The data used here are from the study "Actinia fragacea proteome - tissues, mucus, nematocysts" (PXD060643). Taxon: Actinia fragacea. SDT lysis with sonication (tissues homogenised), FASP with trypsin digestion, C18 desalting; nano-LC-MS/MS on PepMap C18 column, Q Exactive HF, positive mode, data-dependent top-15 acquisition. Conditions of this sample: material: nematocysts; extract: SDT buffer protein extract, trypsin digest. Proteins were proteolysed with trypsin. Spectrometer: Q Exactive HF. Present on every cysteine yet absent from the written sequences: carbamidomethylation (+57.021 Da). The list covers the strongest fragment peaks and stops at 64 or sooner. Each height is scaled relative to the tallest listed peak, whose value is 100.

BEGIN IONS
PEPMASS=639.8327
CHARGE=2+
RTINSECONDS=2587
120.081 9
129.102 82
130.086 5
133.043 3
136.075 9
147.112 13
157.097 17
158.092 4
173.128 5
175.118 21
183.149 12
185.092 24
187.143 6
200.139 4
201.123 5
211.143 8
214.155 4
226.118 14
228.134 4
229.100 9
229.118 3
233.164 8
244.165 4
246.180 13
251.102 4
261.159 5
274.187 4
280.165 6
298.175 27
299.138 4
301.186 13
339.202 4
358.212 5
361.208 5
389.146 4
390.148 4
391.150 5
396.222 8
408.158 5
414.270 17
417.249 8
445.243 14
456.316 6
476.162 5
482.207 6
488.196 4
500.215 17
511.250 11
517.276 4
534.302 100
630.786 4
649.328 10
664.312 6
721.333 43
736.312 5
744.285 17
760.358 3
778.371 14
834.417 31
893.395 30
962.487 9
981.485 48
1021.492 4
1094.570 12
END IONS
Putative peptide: SPIFIGSSEDVK
ID confidence: 99%
Other possibilities: nothing close
Chemical formula: C57H91N13O20
Precursor mass error: +0.4 ppm
Share of listed intensity explained: 45%
Observed mass: 1277.651 Da
Residues whose order the peaks leave open: S1-P2, S7-E9
Fragment annotation: immonium F (120.081), y1-H2O (129.102), y1-NH3 (130.086), y1 (147.112), a2 (157.097), b2 (185.092), y2 (246.180), b3-H2O (280.165), b3 (298.175), internal-PIF (358.212), y3 (361.208), a4 (417.249), b4 (445.243), y6 (664.312), y7 (721.333), y8 (834.417), y9 (981.485), y10 (1094.570)